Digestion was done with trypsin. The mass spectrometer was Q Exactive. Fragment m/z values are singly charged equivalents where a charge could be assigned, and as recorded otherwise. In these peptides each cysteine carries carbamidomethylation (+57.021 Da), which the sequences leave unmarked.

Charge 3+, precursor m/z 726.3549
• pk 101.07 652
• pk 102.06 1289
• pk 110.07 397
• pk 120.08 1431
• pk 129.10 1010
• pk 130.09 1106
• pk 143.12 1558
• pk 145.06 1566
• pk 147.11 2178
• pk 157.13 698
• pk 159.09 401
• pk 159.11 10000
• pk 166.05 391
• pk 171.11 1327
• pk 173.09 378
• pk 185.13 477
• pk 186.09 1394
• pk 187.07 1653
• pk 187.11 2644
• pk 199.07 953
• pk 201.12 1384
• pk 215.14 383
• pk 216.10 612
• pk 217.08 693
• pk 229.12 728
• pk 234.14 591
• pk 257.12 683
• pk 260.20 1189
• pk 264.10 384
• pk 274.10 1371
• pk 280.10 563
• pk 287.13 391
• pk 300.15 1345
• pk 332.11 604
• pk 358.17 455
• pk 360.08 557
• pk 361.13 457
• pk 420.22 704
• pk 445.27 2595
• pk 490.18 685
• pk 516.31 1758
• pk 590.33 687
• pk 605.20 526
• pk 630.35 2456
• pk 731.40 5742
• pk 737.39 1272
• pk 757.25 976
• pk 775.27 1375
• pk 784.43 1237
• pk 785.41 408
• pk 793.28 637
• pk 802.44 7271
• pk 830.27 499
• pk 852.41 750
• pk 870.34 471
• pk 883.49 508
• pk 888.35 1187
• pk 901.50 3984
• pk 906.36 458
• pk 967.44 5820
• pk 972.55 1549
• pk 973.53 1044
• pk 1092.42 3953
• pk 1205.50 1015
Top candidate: SGESEDSTIADIAVATNAGQIK
Certainty: confident, 99%
Modifications: none | Calculated mass: 2176.0495 Da | Mass error: -3.1 ppm | Matched intensity: 68% | Bond coverage: 17 of 21 | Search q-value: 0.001 | Measured neutral mass: 2176.043 Da | Stretches of unproven order: S1-G2, S7-T8, A10-D11, G19-Q20
Annotated peaks: 101.07 = imm. Q | 102.06 = imm. E | 129.10 = y1-H2O | 130.09 = y1-NH3 | 143.12 = AV-CO internal | 145.06 = b2 | 147.11 = y1 | 157.13 = IA-CO internal | 171.11 = AV internal | 173.09 = AT internal | 185.13 = IA internal | 186.09 = NA internal | 187.07 = GE internal | 199.07 = ES-H2O internal | 201.12 = DI-CO internal | 215.14 = TI internal | 216.10 = TN internal | 217.08 = ES internal | 229.12 = DI internal | 257.12 = AGQ internal | 260.20 = y2 | 274.10 = b3 | 287.13 = ATN internal | 300.15 = IAD internal | 332.11 = SED internal | 358.17 = ATNA internal | 361.13 = b4 | 445.27 = y4 | 490.18 = b5 | 516.31 = y5 | 605.20 = b6 | 630.35 = y6 | 731.40 = y7 | 775.27 = b8-H2O | 784.43 = y8-H2O | 785.41 = y8-NH3 | 793.28 = b8 | 802.44 = y8 | 883.49 = y9-H2O | 888.35 = b9-H2O | 901.50 = y9 | 906.36 = b9 | 972.55 = y10 | 1092.42 = b11 | 1205.50 = b12